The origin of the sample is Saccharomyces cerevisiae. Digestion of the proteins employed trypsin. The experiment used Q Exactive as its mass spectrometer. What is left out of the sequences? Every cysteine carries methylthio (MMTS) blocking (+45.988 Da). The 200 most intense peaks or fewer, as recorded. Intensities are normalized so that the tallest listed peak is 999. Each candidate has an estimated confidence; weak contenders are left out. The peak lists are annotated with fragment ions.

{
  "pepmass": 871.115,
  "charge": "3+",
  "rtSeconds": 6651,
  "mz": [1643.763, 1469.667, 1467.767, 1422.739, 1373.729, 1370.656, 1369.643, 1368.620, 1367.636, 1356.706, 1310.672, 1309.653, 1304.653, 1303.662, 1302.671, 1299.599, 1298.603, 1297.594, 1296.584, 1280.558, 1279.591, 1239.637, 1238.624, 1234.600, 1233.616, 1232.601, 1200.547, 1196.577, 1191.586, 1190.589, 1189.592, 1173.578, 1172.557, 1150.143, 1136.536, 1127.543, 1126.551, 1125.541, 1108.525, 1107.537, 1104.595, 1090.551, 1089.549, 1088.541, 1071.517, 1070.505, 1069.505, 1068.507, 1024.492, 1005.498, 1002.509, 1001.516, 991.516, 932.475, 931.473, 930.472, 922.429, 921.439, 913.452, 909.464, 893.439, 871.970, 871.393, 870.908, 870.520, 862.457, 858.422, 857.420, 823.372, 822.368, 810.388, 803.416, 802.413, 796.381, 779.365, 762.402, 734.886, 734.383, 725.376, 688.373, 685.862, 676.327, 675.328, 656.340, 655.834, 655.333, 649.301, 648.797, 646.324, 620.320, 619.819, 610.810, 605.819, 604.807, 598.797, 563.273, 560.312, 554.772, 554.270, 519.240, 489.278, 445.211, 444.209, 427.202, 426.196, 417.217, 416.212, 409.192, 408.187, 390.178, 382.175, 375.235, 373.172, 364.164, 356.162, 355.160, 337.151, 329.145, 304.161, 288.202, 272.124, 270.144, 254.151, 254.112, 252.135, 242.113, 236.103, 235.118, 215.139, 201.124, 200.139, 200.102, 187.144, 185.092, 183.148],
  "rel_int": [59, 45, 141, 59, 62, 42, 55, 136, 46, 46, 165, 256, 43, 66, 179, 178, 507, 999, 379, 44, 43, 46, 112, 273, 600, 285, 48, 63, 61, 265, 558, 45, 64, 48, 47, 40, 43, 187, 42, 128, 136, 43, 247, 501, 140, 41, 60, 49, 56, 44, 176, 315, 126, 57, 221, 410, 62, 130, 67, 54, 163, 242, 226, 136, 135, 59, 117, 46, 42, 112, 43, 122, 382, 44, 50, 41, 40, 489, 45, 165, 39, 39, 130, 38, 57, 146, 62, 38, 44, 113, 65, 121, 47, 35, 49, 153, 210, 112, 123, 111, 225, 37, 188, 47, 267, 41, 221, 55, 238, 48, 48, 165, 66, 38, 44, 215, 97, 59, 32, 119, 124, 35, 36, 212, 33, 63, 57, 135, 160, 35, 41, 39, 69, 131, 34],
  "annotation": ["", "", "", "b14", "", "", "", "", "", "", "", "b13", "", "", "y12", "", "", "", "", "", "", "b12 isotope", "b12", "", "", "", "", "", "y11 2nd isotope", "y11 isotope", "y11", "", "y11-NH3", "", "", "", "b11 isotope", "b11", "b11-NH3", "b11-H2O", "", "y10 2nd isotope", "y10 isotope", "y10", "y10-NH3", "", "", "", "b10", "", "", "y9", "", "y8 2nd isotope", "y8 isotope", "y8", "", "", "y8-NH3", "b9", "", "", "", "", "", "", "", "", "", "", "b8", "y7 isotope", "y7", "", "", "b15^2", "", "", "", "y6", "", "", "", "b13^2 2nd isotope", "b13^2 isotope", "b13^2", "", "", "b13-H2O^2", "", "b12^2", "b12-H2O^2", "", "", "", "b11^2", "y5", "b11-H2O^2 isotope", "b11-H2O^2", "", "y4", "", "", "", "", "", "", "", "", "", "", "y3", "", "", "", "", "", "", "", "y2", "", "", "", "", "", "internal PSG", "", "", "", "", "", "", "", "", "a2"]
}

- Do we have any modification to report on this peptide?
  No, nothing to report.

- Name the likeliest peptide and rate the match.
  1. LPSGPKDDVDTLALTSAQNQANSLR (confidence 0.99)

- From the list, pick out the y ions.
  y2, y3, y4, y5, y6, y7, y8, y9, y10, y11 and y12.

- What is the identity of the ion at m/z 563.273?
  The ion at m/z 563.273 is b11^2, corresponding to the first 11 residues (LPSGPKDDVDT), charge 2+.

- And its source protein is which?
  Suppressor of mar1-1 protein (SUM1, P46676), residues 18 to 42.